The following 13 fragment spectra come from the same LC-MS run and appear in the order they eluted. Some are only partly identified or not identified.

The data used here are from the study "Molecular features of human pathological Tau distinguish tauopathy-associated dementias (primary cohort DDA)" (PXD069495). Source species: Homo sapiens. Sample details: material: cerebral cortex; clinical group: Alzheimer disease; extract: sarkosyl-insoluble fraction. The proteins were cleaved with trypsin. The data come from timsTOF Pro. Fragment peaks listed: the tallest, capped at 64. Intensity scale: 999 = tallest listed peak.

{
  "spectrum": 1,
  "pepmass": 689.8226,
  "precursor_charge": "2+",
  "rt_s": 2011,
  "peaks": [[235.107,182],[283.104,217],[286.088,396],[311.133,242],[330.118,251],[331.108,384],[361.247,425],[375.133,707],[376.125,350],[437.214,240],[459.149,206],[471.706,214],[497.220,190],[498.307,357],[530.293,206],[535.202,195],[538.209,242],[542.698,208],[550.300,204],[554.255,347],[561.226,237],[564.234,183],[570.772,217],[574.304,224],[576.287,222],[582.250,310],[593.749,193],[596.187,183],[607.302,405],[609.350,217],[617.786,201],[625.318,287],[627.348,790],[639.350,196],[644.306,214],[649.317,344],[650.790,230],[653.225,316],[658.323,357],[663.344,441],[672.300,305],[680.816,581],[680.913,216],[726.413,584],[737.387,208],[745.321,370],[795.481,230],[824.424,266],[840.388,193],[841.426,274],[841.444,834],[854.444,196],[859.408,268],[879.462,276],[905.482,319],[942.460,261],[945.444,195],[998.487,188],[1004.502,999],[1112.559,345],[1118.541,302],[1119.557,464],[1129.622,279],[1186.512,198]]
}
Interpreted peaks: 1004.502 y8+; 841.444 y7+; 627.348 y5+; 375.133 b3+; 726.413 y6+; 680.816 prec-H2O++; 361.247 y3+; 498.307 y4+; 653.225 b5+; 1118.541 y9+; 824.424 y7-NH3+
Plausible peptides:
  (fo)-MTNYDVEHTIK (likely)
  MT(fo)NYDVEHTIK (unlikely)
Observed mass: 1377.631 Da

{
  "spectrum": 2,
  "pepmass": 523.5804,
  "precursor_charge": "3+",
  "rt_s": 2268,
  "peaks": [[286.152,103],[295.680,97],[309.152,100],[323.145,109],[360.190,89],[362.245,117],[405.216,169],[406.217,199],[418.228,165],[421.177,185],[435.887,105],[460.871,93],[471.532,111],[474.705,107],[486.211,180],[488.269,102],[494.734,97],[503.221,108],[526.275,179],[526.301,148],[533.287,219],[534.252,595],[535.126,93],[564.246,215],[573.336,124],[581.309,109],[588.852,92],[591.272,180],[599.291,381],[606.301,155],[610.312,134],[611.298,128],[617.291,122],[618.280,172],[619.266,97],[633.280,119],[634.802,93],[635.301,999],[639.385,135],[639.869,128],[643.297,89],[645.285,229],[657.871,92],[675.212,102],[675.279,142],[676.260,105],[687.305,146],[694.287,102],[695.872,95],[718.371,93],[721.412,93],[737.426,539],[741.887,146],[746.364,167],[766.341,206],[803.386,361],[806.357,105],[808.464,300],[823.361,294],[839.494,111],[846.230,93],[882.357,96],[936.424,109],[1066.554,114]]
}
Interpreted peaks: 635.301 y5+; 534.252 y4+; 599.291 b5+; 803.386 b7+; 823.361 y7+; 766.341 y6+; 486.211 internal GHYQ; 618.280 y5-NH3+; 746.364 b6+; 617.291 y5-H2O+; 633.280 b11++; 286.152 y2-H2O+; 309.152 y5-H2O++; 718.371 a6+
Plausible peptides:
  LGHYQFGMTETER (confident)
Calculated mass: 1567.7089 Da; Precursor error: +6.6 ppm; Share of listed intensity explained: 36%; Source protein: Small G protein signaling modulator 1 (SGSM1, Q2NKQ1); Observed mass: 1567.719 Da

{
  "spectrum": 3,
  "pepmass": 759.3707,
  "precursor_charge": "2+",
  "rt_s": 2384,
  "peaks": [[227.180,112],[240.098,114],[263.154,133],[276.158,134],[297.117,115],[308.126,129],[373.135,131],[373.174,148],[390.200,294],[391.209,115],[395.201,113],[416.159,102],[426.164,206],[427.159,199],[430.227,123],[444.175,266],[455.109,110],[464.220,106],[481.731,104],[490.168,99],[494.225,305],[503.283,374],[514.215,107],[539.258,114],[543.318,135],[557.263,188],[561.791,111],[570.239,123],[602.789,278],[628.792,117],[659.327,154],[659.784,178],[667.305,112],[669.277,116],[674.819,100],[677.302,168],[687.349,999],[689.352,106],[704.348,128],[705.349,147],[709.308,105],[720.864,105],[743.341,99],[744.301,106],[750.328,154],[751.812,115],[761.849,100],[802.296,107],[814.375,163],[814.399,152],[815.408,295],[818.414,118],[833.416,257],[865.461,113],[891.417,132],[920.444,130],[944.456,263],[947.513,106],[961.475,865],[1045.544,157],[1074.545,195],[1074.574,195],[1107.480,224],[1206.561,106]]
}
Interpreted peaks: 687.349 y5-H2O+; 961.475 y7+; 503.283 y4+; 815.408 y6-H2O+; 390.200 y3+; 444.175 b4+; 944.456 y7-NH3+; 833.416 y6+; 426.164 b4-H2O+; 1074.545 y8+; 557.263 b5+; 659.327 y10++; 373.174 y3-NH3+; 705.349 y5+; 276.158 y2+; 297.117 b3-H2O+; 667.305 b6-H2O+
Plausible peptides:
  EANELQQW(ox)INEK (likely)
Observed mass: 1516.727 Da

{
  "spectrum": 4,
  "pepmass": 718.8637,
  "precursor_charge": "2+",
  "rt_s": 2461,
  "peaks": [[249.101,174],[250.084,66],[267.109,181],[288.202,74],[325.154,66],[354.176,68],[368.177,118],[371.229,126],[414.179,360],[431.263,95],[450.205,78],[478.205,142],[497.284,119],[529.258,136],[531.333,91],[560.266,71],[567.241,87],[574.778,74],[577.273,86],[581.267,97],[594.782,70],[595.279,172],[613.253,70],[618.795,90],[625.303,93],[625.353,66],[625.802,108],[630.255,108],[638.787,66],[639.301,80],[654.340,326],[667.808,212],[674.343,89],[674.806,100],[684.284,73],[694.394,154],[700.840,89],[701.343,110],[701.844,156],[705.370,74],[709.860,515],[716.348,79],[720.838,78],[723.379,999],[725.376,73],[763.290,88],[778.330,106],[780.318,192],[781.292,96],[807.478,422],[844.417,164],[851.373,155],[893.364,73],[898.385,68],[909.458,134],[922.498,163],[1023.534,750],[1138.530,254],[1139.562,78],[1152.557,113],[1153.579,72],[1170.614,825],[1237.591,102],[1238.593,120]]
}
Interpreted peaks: 1170.614 y9+; 1023.534 y8+; 709.860 prec-H2O++; 807.478 y6+; 414.179 b3+; 654.340 y10++; 267.109 b2+; 249.101 b2-H2O+; 922.498 y7+; 694.394 y5+; 630.255 b5+; 531.333 y4+; 1153.579 y9-NH3+
Plausible peptides:
  EHFTDLYDIKR (confident)
Calculated mass: 1435.7096 Da; Precursor error: +2.3 ppm; Share of listed intensity explained: 40%; Source protein: Clathrin heavy chain 1 (CLTC, Q00610); Observed mass: 1435.713 Da

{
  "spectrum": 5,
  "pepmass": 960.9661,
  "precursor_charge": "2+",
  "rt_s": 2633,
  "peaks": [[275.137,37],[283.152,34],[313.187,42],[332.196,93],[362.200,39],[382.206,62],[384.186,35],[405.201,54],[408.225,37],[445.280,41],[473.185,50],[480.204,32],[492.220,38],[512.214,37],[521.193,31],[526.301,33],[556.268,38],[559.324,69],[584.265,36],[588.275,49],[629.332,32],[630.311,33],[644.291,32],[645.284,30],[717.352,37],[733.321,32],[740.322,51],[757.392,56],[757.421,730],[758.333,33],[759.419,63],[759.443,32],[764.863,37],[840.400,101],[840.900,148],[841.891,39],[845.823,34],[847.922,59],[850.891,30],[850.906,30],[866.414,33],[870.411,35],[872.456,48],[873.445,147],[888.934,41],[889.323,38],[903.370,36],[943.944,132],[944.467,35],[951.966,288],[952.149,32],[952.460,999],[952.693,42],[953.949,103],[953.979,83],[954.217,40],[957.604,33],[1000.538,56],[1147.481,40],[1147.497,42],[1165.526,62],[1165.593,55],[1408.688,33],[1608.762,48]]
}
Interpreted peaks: 952.460 prec-NH3++; 757.421 y7+; 951.966 prec-H2O++; 840.900 y15++ iso1; 840.400 y15++; 332.196 y3+; 559.324 y5+; 382.206 b4-H2O+; 1000.538 y9+; 740.322 b7-H2O+; 1608.762 y14+; 872.456 y8+; 313.187 b3+; 1147.497 b10-NH3+; 445.280 y4+; 903.370 b8-H2O+; 758.333 b7+; 644.291 b6+; 850.891 b15-NH3++
Plausible peptides:
  QIASDENYKDPTNLQGK (confident)
Calculated mass: 1919.9225 Da; Precursor error: -2.5 ppm; Share of listed intensity explained: 59%; Source protein: Spectrin alpha chain, non-erythrocytic 1 (SPTAN1, Q13813); Observed mass: 1919.918 Da

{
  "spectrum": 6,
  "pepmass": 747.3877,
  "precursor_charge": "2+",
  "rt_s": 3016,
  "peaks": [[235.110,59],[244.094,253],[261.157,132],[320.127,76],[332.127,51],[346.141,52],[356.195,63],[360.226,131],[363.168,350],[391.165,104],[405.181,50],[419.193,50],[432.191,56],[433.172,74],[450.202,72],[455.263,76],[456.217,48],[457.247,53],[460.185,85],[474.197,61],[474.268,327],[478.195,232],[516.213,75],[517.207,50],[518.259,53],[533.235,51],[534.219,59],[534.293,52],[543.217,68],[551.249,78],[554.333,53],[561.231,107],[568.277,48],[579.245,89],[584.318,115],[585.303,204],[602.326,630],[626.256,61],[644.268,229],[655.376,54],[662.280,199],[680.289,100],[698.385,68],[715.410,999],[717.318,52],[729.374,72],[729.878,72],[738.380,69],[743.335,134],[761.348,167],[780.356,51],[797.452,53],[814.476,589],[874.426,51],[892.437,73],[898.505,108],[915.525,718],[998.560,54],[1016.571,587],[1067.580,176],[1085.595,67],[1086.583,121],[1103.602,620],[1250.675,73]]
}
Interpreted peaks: 715.410 y6+; 915.525 y8+; 602.326 y5+; 1103.602 y10+; 814.476 y7+; 1016.571 y9+; 363.168 a4+; 474.268 y4+; 244.094 b3+; 478.195 b5+; 585.303 y5-NH3+; 662.280 b7-H2O+; 761.348 b8-H2O+; 261.157 y2+; 360.226 y3+; 1086.583 y10-NH3+; 898.505 y8-NH3+; 561.231 b6-H2O+; 391.165 b4+; 680.289 b7+; 579.245 b6+; 460.185 b5-H2O+; 551.249 a6+; 455.263 internal VIQN; 320.127 internal GDF; 892.437 b9+; 1250.675 y11+; 450.202 a5+; 738.380 prec-H2O++; 698.385 y6-NH3+; 1085.595 y10-H2O+; 356.195 internal IQN; 998.560 y9-H2O+; 457.247 y4-NH3+; 797.452 y7-NH3+; 874.426 b9-H2O+; 456.217 internal QNVN
Plausible peptides:
  AGDFSTTVIQNVNK (confident)
Calculated mass: 1492.7522 Da; Precursor error: +5.8 ppm; Share of listed intensity explained: 80%; Source protein: V-type proton ATPase subunit D (ATP6V1D, Q9Y5K8); Observed mass: 1492.761 Da

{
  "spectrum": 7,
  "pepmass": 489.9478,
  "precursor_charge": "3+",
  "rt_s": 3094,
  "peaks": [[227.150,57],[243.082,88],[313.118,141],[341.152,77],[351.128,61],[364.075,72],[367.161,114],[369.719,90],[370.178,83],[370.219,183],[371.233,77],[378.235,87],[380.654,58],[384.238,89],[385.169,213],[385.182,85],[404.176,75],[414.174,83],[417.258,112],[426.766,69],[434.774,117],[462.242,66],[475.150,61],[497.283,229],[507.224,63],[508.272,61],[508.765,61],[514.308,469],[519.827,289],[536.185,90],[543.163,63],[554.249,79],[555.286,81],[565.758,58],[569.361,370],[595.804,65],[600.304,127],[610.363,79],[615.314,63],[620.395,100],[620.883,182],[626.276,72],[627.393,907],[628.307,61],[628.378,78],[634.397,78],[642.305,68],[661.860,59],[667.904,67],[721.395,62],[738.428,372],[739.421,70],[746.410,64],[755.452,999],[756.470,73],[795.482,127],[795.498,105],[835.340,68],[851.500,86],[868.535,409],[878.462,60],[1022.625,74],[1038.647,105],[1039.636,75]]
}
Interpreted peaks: 755.452 y6+; 627.393 y5+; 514.308 y4+; 868.535 y7+; 738.428 y6-NH3+; 569.361 y10++; 519.827 y9++; 497.283 y4-NH3+; 313.118 b3-H2O+; 600.304 b6+; 434.774 y7++; 1038.647 y9+; 369.719 y6-NH3++; 384.238 internal LNR; 378.235 y6++; 851.500 y7-NH3+; 610.363 y5-NH3+; 371.233 internal TVGL
Plausible peptides:
  NN(deam)TVGLIQLNRPK (possible)
  N(deam)NTVGLIQLNRPK (possible)
Source protein: Enoyl-CoA hydratase, mitochondrial (ECHS1, P30084); Observed mass: 1466.822 Da

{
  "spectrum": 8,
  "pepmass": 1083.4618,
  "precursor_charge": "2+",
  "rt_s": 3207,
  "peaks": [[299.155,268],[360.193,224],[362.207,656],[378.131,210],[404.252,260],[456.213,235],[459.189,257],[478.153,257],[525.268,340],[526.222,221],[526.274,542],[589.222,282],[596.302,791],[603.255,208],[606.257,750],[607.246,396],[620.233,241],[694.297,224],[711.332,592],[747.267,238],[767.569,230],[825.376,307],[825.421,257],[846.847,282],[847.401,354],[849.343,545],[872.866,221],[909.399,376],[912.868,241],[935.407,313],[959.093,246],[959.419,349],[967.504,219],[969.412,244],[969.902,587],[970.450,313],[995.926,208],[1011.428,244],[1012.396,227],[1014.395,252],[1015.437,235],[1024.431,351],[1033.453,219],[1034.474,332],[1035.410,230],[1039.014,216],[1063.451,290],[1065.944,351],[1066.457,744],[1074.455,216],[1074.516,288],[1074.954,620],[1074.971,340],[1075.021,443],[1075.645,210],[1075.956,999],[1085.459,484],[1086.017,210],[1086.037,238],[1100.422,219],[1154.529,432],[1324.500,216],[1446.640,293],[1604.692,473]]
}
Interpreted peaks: 596.302 y5+; 606.257 b5+; 362.207 y3+; 1074.954 prec-NH3++; 711.332 y6+; 849.343 b7+; 1154.529 y10+; 1024.431 y17-NH3++; 525.268 y4+; 1446.640 y12+; 589.222 b5-NH3+; 1012.396 b8+; 694.297 y6-NH3+; 1074.455 prec-H2O++; 1324.500 b11-H2O+
Plausible peptides:
  TQFNN(deam)NEYSQDLDAYNTK (possible)
  TQ(deam)FNNNEYSQDLDAYNTK (unlikely)
  TQFN(deam)NNEYSQDLDAYNTK (unlikely)
Source protein: Apolipoprotein B-100 (APOB, P04114); Observed mass: 2164.909 Da

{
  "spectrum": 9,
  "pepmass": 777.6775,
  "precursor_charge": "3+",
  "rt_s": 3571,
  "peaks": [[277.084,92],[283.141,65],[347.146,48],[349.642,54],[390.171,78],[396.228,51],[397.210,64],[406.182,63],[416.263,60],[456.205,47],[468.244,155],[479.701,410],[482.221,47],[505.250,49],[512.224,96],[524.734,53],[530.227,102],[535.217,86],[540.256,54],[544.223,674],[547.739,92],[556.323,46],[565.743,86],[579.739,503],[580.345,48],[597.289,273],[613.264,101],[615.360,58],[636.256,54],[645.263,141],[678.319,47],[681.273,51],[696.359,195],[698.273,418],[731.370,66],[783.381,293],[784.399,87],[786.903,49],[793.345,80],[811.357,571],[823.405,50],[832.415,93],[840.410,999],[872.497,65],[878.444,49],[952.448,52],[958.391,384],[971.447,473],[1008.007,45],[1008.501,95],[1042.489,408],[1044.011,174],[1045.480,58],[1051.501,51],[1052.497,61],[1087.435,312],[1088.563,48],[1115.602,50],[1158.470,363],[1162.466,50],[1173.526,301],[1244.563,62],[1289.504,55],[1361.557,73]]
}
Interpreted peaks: 840.410 y8+; 544.223 b10++; 579.739 b11++; 971.447 y9+; 479.701 b9++; 1042.489 y10+; 958.391 b9+; 1158.470 b11+; 1087.435 b10+; 1173.526 y11+; 783.381 y7+; 597.289 y5+; 696.359 y6+; 468.244 y4+; 645.263 b12++; 535.217 b10-H2O++; 397.210 y3+; 1244.563 y12+; 1289.504 b12+; 636.256 b12-H2O++
Plausible peptides:
  AS(fo)SHSTDLMEAMAMGSVEASYK (unlikely)
  ASS(fo)HSTDLMEAMAMGSVEASYK (unlikely)
  ASSHS(fo)TDLMEAMAMGSVEASYK (unlikely)
  ASSHST(fo)DLMEAMAMGSVEASYK (unlikely)
Observed mass: 2330.011 Da

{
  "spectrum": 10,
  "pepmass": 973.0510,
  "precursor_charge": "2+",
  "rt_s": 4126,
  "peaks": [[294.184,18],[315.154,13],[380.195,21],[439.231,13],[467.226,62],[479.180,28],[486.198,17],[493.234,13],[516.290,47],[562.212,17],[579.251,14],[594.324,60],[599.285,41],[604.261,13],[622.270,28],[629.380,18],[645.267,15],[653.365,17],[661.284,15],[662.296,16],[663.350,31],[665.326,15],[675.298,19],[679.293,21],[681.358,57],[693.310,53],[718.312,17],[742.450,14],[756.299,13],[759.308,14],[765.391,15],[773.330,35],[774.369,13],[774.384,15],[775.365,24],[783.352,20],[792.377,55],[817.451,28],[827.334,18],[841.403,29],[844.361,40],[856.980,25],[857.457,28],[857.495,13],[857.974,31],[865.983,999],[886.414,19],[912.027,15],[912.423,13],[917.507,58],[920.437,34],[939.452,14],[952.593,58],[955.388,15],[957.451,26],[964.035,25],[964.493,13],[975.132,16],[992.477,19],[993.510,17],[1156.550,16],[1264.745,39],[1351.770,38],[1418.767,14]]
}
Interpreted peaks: 865.983 y17++; 467.226 internal PPGQS; 594.324 b6+; 952.593 y8+; 681.358 b7+; 516.290 y4+; 1264.745 y12+; 1351.770 y13+; 663.350 b7-H2O+; 857.457 y17-NH3++; 817.451 y16++; 964.035 prec-H2O++; 856.980 y17-H2O++; 380.195 internal PPGQ; 294.184 b3-H2O+; 629.380 y5+; 653.365 a7+; 993.510 b11+; 742.450 y6+
Plausible peptides:
  LTPPGQSPGSAPIIININR (probable)
Calculated mass: 1944.0793 Da; Precursor error: +4.2 ppm; Share of listed intensity explained: 62%; Source protein: Plexin-A1 (PLXNA1, Q9UIW2); Observed mass: 1944.087 Da

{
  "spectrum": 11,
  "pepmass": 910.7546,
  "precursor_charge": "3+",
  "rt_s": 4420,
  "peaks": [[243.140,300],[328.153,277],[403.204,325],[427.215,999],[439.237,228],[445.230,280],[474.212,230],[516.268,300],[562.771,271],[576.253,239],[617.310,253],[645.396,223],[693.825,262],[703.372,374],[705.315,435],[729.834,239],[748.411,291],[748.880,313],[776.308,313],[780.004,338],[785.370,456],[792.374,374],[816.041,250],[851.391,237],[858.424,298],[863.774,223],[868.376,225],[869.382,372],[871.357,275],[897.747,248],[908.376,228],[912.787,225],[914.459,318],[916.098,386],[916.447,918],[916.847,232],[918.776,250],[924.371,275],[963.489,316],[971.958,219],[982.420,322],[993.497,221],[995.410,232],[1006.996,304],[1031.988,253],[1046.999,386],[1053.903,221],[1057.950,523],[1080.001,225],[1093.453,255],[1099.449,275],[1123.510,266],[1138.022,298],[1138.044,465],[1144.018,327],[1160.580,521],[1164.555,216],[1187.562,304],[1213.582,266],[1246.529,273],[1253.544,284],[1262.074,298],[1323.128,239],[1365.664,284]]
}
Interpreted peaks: 982.420 b8+
Plausible peptides:
  GTYFPTWEGLFWEKASGFEESMK with an M+3 precursor (possible)
  ELARRDDIEDGDSMISSATSDTGSAK with an M+3 precursor (unlikely)
Observed mass: 2729.242 Da (M+3 peak)

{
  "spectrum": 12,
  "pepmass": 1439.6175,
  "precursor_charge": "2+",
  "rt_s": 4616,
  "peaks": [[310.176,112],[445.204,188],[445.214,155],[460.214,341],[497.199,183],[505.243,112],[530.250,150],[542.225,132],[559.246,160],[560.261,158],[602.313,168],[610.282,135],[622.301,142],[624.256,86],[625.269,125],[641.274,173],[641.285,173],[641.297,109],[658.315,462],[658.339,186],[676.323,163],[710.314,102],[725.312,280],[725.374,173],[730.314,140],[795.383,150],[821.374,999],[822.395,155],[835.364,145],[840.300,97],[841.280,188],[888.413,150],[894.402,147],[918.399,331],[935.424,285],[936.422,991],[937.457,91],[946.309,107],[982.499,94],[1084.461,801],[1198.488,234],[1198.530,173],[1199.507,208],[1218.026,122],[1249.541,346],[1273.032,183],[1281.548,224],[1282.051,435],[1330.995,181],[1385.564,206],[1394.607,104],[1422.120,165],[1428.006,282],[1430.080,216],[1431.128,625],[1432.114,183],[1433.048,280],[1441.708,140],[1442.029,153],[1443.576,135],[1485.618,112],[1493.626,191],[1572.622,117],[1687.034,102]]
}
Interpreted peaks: 821.374 b7+; 936.422 b8+ iso1; 1084.461 y9+; 658.315 b6+; 918.399 b8-NH3+; 935.424 b8+; 725.312 y6+; 1198.488 y10+; 1493.626 b14+; 445.204 b4+; 641.285 b6-NH3+; 559.246 b5+; 610.282 y5+; 542.225 b5-NH3+; 505.243 internal QNVY; 1485.618 y12+
Plausible peptides:
  TSQQNVYNPSEGSTWNPFDDDNFSK with an M+1 precursor (likely)
  TSQQNVYNPSEGSTWN(deam)PFDDDNFSK (unlikely)
Observed mass: 2877.220 Da (M+1 peak)

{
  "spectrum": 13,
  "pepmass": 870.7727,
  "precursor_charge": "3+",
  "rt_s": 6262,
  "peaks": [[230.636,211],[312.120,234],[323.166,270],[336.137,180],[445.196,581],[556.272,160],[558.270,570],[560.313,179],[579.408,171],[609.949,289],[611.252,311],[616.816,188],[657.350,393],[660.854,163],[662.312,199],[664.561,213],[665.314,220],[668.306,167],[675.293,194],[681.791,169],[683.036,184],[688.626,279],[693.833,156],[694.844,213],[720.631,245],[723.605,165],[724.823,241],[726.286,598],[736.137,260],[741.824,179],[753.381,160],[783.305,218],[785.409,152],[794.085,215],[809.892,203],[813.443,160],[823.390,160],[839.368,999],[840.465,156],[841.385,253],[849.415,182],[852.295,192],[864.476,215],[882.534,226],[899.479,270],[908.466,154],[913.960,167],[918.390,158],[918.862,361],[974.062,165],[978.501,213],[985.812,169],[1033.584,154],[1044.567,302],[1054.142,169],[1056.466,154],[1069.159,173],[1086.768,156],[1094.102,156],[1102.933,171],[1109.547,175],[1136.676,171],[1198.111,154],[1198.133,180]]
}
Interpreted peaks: 839.368 y6+; 726.286 y5+; 445.196 b4+; 558.270 b5+; 657.350 b6+; 611.252 y4+; 230.636 y3++; 741.824 y12-H2O++; 785.409 b7+
Plausible peptides:
  SEVELVQLVIDGVNYLIDC(triox)ERR (unlikely)
Observed mass: 2609.296 Da